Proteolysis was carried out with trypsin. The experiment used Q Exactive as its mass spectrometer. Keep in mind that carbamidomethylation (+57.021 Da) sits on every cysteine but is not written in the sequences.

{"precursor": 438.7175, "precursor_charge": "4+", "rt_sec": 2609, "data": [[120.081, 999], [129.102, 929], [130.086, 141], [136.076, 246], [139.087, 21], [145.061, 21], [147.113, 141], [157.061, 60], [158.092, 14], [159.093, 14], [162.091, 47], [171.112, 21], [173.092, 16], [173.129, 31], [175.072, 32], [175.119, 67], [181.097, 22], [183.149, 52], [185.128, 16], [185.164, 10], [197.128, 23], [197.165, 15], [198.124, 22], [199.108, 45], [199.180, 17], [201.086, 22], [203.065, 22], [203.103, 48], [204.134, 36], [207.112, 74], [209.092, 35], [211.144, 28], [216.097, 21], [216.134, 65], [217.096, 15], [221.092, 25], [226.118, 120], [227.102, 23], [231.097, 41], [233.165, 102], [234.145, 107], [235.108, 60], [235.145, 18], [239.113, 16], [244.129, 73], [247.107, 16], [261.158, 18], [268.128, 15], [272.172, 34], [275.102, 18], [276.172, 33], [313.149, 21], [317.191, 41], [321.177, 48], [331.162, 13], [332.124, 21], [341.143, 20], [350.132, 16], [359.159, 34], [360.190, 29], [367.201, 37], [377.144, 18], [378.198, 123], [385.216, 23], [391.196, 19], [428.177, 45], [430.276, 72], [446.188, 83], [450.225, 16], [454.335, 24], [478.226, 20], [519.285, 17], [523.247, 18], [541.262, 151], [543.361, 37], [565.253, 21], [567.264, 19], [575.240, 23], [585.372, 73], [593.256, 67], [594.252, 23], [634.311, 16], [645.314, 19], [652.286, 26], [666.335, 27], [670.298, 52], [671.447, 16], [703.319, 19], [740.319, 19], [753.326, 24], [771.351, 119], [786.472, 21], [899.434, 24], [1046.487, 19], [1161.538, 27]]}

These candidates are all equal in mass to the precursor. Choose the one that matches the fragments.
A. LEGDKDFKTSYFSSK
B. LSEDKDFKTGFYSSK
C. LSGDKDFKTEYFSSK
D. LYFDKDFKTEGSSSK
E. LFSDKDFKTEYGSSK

The answer is E. Ion matches (b and y): 3 for A, 3 for B, 3 for C, 3 for D and 12 for E.

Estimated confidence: high, 99%
Peak annotations: 120.08 (immonium F), 129.10 (y1-H2O), 130.09 (y1-NH3), 136.08 (immonium Y), 145.06 (GS internal), 147.11 (y1), 157.06 (SS-H2O internal), 175.07 (SS internal), 203.07 (SD internal), 203.10 (TE-CO internal), 207.11 (FS-CO internal), 216.13 (y2-H2O), 217.10 (FS-H2O internal), 221.09 (YG internal), 231.10 (TE internal), 233.17 (a2), 234.15 (y2), 235.11 (FS internal), 244.13 (DK internal), 261.16 (b2), 276.17 (FK internal), 313.15 (SDK-H2O internal), 321.18 (y3), 331.16 (SDK internal), 332.12 (FSD-H2O internal), 350.13 (FSD internal), 360.19 (y4-H2O), 378.20 (y4), 391.20 (KDF internal), 446.19 (SDKD internal), 450.23 (y8^2), 478.23 (FSDK internal), 523.25 (y5-H2O), 541.26 (y5), 645.31 (y11^2), 652.29 (y6-H2O), 670.30 (y6), 753.33 (y7-H2O), 771.35 (y7), 899.43 (y8), 1161.54 (y10)